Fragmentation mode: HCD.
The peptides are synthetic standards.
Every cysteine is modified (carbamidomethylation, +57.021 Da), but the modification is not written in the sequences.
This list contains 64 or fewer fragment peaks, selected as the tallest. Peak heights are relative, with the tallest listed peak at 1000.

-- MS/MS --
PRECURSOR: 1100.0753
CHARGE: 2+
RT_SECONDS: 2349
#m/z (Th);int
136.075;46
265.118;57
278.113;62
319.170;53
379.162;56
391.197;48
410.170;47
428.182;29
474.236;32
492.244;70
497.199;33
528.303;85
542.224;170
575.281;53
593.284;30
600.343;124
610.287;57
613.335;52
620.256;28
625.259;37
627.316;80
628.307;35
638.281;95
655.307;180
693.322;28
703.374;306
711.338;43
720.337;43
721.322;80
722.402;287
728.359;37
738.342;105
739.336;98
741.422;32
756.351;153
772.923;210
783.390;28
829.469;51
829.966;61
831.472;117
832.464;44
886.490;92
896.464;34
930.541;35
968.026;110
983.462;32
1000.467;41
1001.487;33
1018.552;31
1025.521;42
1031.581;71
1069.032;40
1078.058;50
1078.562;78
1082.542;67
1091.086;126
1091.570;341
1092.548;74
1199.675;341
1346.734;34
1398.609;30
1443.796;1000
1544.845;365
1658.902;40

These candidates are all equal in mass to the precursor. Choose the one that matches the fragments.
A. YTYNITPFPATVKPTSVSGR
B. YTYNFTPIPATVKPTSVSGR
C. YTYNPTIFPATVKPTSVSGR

The answer is YTYNITPFPATVKPTSVSGR, option A.

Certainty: near certain, 99%
Peak assignments:
y14	1443.796
y15	1544.845
parent-NH3(2+)	1091.570
y12	1199.675
y7	703.374
y14(2+)	722.402
y15(2+)	772.923
b5	655.307
b4	542.224
b6	756.351
parent-H2O(2+)	1091.086
y12(2+)	600.343
y8	831.472
y18(2+)	968.026
b6-H2O	738.342
b6-NH3	739.336
b5-NH3	638.281
y17(2+)	886.490
a5	627.316
y10	1031.581
internal TYNI	492.244
internal YN	278.113
y16(2+) M+1	829.966
b2	265.118
internal TYN	379.162
y3	319.170
internal PFPATV	613.335
y16(2+)	829.469
internal YNI	391.197
b3-H2O	410.170
immonium Y	136.075
b8	1000.467
a6	728.359
y9	930.541
y13	1346.734
b8-NH3	983.462
y19(2+)	1018.552
b3	428.182